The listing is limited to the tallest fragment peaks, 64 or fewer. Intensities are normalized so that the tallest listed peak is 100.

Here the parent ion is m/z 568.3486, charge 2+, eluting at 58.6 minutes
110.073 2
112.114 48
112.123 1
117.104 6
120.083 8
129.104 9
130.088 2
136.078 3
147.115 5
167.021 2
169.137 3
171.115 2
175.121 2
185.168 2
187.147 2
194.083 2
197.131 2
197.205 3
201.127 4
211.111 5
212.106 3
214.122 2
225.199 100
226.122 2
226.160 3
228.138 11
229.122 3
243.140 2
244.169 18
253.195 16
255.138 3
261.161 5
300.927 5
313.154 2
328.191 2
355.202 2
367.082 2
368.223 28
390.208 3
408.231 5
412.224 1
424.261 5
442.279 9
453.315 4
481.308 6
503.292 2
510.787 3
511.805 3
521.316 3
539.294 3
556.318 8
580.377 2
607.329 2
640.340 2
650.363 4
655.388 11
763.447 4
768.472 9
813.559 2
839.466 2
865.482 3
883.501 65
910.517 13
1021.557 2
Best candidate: (+26)-LIDIVNPTPK (65%)
Fragment ions:
225.199,a2
883.501,y8
112.114,a1
368.223,b3
244.169,y2
253.195,b2
655.388,y6
129.104,y1-H2O
768.472,y7
556.318,y5
481.308,b4
424.261,y4-H2O
147.115,y1
201.127,int ID-CO
453.315,a4
865.482,y8-H2O
229.122,int ID
226.160,y2-H2O
212.106,int NP
539.294,y5-NH3
580.377,b5
130.088,y1-NH3
328.191,int DIV
313.154,int NPT
214.122,int VN
412.224,int VNPT

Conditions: Enzyme used for proteolysis: trypsin. Spectra were recorded on Q Exactive HF-X using HCD fragmentation.